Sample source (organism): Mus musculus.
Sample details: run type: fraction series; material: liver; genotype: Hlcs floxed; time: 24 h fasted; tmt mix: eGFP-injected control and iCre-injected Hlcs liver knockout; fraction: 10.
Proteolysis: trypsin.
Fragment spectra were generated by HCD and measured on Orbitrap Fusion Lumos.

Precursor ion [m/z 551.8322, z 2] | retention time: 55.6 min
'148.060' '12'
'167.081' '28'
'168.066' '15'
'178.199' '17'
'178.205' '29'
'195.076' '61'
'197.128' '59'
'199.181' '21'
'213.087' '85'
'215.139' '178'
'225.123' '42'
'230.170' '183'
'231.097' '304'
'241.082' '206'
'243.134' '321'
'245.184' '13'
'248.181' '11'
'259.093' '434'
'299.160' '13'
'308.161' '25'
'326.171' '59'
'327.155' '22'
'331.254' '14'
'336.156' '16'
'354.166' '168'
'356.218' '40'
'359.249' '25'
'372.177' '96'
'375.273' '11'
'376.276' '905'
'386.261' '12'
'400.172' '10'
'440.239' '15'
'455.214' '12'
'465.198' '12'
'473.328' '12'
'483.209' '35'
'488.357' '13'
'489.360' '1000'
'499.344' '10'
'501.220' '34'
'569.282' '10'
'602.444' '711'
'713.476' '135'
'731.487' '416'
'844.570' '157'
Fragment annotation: 215.14 = int. EL-CO; 225.12 = int. EL-H2O; 230.17 = whole tag; 231.10 = a2; 241.08 = b2-H2O; 243.13 = int. EL; 259.09 = b2; 354.17 = b3-H2O; 356.22 = int. LEL; 359.25 = y1-NH3; 372.18 = b3; 376.28 = y1; 483.21 = b4-H2O; 489.36 = y2; 501.22 = b4; 602.44 = y3; 713.48 = y4-H2O; 731.49 = y4; 844.57 = y5
Peptide: EELELLK[TMT6plex] (very high)
PTMs: a TMT 6/10/11-plex tag on K7; Elemental formula: C47[13C]4H88N9[15N]O16; Error: +1.3 ppm; Share of listed intensity explained: 90%; Measured neutral mass: 1101.650 Da; Order not fixed by the main ion series: none